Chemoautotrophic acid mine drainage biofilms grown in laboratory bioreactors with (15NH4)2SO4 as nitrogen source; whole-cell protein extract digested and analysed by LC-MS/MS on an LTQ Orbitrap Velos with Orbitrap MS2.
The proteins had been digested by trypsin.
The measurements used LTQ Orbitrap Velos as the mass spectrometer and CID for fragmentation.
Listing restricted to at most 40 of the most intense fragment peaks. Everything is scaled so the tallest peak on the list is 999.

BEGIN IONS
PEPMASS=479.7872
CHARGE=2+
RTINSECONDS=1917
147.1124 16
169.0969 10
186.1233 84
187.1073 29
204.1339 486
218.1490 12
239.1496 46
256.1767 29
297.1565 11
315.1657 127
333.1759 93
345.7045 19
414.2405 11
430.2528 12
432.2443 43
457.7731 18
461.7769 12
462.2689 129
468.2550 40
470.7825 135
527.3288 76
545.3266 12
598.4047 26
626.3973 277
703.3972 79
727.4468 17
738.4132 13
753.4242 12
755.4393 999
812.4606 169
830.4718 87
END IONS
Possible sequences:
1. VRGTIVEGK (99%)
Formula: C41H75N13O13 | Mass error: -0.9 ppm | Neutral mass: 957.560 Da | Order taken from the database: G3-T4
Ions assigned: {"147.1124": "y1 +K", "204.1339": "y2 +G", "333.1759": "y3 +E", "432.2443": "y4 +V", "545.3266": "y5 +I", "703.3972": "y7 +GT", "430.2528": "y8 2+ +R", "256.1767": "b2 +VR", "414.2405": "b4 +GT", "527.3288": "b5 +I", "626.3973": "b6 +V", "755.4393": "b7 +E", "812.4606": "b8 +G", "186.1233": "y2-H2O", "187.1073": "y2-NH3", "315.1657": "y3-H2O", "239.1496": "b2-NH3", "738.4132": "b7-NH3", "598.4047": "a6", "727.4468": "a7", "470.7825": "precursor-H2O 2+"}